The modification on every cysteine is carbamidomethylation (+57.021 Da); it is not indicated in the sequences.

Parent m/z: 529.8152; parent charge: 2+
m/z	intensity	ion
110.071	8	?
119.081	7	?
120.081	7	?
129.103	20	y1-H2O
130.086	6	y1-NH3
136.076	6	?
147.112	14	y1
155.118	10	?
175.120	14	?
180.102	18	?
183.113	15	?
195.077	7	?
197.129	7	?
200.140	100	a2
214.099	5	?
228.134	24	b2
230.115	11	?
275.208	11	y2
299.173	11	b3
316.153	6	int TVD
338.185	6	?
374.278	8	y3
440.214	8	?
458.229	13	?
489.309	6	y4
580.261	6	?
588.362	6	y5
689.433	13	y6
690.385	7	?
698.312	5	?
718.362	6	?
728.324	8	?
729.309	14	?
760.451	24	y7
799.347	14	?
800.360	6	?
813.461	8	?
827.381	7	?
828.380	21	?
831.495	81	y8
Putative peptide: NIAATVDVKK
Estimated probability: 99%
PTMs: none
Chemical formula: C46H83N13O15
Calculated monoisotopic mass: 1057.6132 Da
Mass error: +2.5 ppm
Matched intensity: 58%
Neutral mass: 1057.616 Da
Residues the ladder does not order: N1-I2

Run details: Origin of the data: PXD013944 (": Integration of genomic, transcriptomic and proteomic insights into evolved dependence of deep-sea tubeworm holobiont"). Conditions of this sample: organism: Paraescarpia echinospica with endosymbiont; material: trophosome; setting: deep-sea cold seep. For digestion, trypsin was used. The instrument used was LTQ Orbitrap.